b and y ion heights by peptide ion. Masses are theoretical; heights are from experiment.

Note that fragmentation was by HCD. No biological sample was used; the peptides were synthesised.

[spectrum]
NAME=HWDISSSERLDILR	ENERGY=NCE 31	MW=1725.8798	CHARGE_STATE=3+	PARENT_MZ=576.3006
#m/e	I	assignment
175.119	0.150	y(1)
324.146	0.220	b(2)
393.253	0.050	y(6) 2+
401.287	0.150	y(3)
439.172	0.040	b(3)
552.257	0.030	b(4)
588.323	0.060	y(10) 2+
629.398	0.030	y(5)
644.865	0.300	y(11) 2+
663.807	0.090	b(11) 2+
702.378	0.750	y(12) 2+
720.349	0.030	b(12) 2+
776.891	0.020	b(13) 2+
795.418	1.000	y(13) 2+

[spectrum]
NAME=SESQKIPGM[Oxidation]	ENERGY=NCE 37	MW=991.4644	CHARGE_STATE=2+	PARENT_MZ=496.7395
#m/e	I	assignment
166.053	0.240	y(1)
217.082	0.350	b(2)
223.075	0.240	y(2)
304.114	0.030	b(3)
320.127	1.000	y(3)
432.173	0.030	b(4)
433.212	0.090	y(4)
560.267	0.020	b(5)
561.307	0.100	y(5)
673.352	0.090	b(6)
689.365	0.010	y(6)
776.397	0.050	y(7)

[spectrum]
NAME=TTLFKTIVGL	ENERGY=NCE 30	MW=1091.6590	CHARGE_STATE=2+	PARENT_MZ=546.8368
#m/e	I	assignment
132.102	0.400	y(1)
189.123	1.000	y(2)
203.103	0.680	b(2)
288.192	0.230	y(3)
316.187	0.130	b(3)
389.247	0.090	y(7) 2+
445.789	0.070	y(8) 2+
591.350	0.070	b(5)
630.419	0.300	y(6)
692.398	0.140	b(6)
777.487	0.620	y(7)
805.482	0.270	b(7)
890.571	0.570	y(8)
904.550	0.230	b(8)
961.572	0.090	b(9)

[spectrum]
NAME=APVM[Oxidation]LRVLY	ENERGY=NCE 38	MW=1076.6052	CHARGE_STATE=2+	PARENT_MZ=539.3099
#m/e	I	assignment
169.097	0.549	b(2)
182.081	0.378	y(1)
268.166	0.098	b(3)
295.165	0.171	y(2)
342.697	0.146	b(6) 2+
392.231	0.073	b(7) 2+
415.201	0.061	b(4)
448.773	0.024	b(8) 2+
455.265	0.012	y(7) 2+
503.791	0.402	y(8) 2+
550.335	0.195	y(4)
663.419	0.549	y(5)
684.386	0.122	b(6)
783.455	0.110	b(7)
810.454	1.000	y(6)
896.539	0.049	b(8)
909.523	0.720	y(7)
1006.575	0.122	y(8)

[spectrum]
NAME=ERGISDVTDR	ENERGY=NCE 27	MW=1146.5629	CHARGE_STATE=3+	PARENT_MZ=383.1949
#m/e	I	assignment
175.119	0.230	y(1)
196.100	0.030	y(3) 2+
245.635	0.030	y(4) 2+
272.148	0.010	b(5) 2+
286.151	0.020	b(2)
290.146	0.160	y(2)
329.661	0.020	b(6) 2+
343.172	0.050	b(3)
391.194	1.000	y(3)
456.257	0.170	b(4)
490.262	0.250	y(4)
543.289	0.070	b(5)
605.289	0.140	y(5)
658.315	0.810	b(6)
692.321	0.040	y(6)
757.384	0.040	b(7)

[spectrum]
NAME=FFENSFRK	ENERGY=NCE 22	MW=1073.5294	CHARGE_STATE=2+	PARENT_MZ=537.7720
#m/e	I	assignment
295.144	0.500	b(2)
390.704	0.250	y(6) 2+
464.238	0.500	y(7) 2+
537.314	0.500	y(4)
651.357	0.500	y(5)
780.400	1.000	y(6)

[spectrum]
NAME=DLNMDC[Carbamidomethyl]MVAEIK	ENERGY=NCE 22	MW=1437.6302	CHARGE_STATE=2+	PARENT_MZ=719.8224
#m/e	I	assignment
147.113	0.282	y(1)
229.118	0.308	b(2)
260.197	0.308	y(2)
343.161	0.718	b(3)
389.239	0.282	y(3)
460.277	0.385	y(4)
474.202	0.154	b(4)
559.345	0.128	y(5)
589.229	0.077	b(5)
605.767	0.949	y(10) 2+
690.385	0.179	y(6)
850.416	0.282	y(7)
965.443	1.000	y(8)
979.368	0.103	b(8)
1050.405	0.103	b(9)
1096.484	0.564	y(9)
1179.448	0.154	b(10)
1210.526	0.436	y(10)

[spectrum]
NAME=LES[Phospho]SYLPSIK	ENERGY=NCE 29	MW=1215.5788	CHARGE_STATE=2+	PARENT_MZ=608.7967
#m/e	I	assignment
147.113	0.120	y(1)
243.134	0.350	b(2)
260.197	0.070	y(2)
347.229	0.070	y(3)
410.132	0.060	b(3)
444.282	1.000	y(4)
552.255	0.050	y(9) 2+
557.366	0.250	y(5)
660.228	0.040	b(5)
720.429	0.170	y(6)
807.461	0.190	y(7)
974.459	0.320	y(8)
1103.502	0.030	y(9)

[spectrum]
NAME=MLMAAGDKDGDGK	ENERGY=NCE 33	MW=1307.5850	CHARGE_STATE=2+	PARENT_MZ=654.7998
#m/e	I	assignment
147.113	0.090	y(1)
204.134	0.420	y(2)
245.132	1.000	b(2)
319.161	0.040	y(3)
376.172	0.490	b(3)
396.180	0.010	y(8) 2+
431.699	0.110	y(9) 2+
447.209	0.100	b(4)
467.217	0.200	y(10) 2+
491.210	0.390	y(5)
518.247	0.030	b(5)
532.737	0.510	y(11) 2+
589.280	0.170	y(12) 2+
619.305	0.250	y(6)
690.295	0.040	b(7)
734.332	0.090	y(7)
791.353	0.430	y(8)
862.390	0.480	y(9)
933.417	0.590	b(9)
1064.468	0.450	y(11)
1105.465	0.100	b(11)
1177.552	0.050	y(12)

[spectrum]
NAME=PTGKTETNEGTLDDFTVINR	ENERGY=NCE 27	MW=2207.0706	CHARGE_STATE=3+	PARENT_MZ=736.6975
#m/e	I	assignment
175.119	0.060	y(1)
199.108	0.100	b(2)
289.162	0.200	y(2)
384.224	0.050	b(4)
402.246	0.390	y(3)
415.206	0.030	b(8) 2+
479.727	0.110	b(9) 2+
501.314	0.320	y(4)
508.238	0.120	b(10) 2+
546.788	0.050	y(9) 2+
558.762	0.230	b(11) 2+
602.362	0.570	y(5)
614.314	0.080	b(6)
615.304	0.120	b(12) 2+
672.818	0.250	b(13) 2+
715.362	0.080	b(7)
730.331	0.270	b(14) 2+
747.365	0.030	y(13) 2+
749.430	0.400	y(6)
803.865	0.030	b(15) 2+
829.405	0.080	b(8)
854.389	0.040	b(16) 2+
864.457	0.450	y(7)
903.923	0.050	b(17) 2+
958.448	0.110	b(9)
960.465	0.040	b(18) 2+
979.484	1.000	y(8)
1005.492	0.110	y(18) 2+
1015.469	0.080	b(10)
1056.016	0.100	y(19) 2+
1092.568	0.350	y(9)
1116.517	0.140	b(11)
1193.616	0.100	y(10)
1229.601	0.030	b(12)
1250.638	0.160	y(11)
1344.628	0.030	b(13)

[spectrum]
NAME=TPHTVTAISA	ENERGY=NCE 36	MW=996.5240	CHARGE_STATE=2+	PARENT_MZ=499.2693
#m/e	I	assignment
177.087	1.000	y(2)
199.108	0.020	b(2)
336.167	0.130	b(3)
437.214	0.070	b(4)
536.283	0.090	b(5)
561.324	0.020	y(6)
637.330	0.100	b(6)
662.372	0.020	y(7)
708.367	0.280	b(7)
821.452	0.080	b(8)

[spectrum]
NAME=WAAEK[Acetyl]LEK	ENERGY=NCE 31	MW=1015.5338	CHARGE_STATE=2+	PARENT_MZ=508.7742
#m/e	I	assignment
147.113	0.200	y(1)
258.124	0.210	b(2)
276.155	0.100	y(2)
329.161	0.020	b(3)
380.216	0.010	y(6) 2+
389.239	0.160	y(3)
458.203	0.040	b(4)
559.345	0.210	y(4)
688.388	0.260	y(5)
759.425	1.000	y(6)
830.462	0.940	y(7)